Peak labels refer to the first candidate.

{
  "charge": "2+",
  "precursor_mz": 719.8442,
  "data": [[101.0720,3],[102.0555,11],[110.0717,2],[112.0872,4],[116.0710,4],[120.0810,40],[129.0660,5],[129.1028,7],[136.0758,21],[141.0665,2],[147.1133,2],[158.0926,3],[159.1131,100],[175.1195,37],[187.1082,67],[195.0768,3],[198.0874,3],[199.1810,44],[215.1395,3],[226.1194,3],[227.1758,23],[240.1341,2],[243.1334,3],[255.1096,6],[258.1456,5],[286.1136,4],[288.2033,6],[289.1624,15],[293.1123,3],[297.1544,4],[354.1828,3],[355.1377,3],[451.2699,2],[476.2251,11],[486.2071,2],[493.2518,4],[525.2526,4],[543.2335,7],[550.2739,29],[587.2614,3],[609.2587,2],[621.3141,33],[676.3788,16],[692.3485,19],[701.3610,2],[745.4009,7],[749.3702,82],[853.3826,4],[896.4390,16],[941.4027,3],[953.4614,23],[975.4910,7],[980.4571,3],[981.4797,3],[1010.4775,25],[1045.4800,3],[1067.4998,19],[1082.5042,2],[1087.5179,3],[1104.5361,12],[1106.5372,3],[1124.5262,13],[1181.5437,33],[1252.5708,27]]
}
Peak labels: none made
Sequence: not identified
Observed mass: 1437.674 Da

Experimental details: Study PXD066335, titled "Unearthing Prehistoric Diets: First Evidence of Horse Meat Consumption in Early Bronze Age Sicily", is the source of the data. Sample details: material: pottery residue (ceramic sherd powder); setting: archaeological site, Early Bronze Age ritual enclosure; time: Early Bronze Age (third millennium BCE); extract: sequential acidic and alkaline SDS extraction, pooled. The proteins had been digested by trypsin. The mass spectrometer used for acquisition was Q Exactive Plus. Processing: isotope clusters collapsed and converted to charge 1; other peaks left as measured.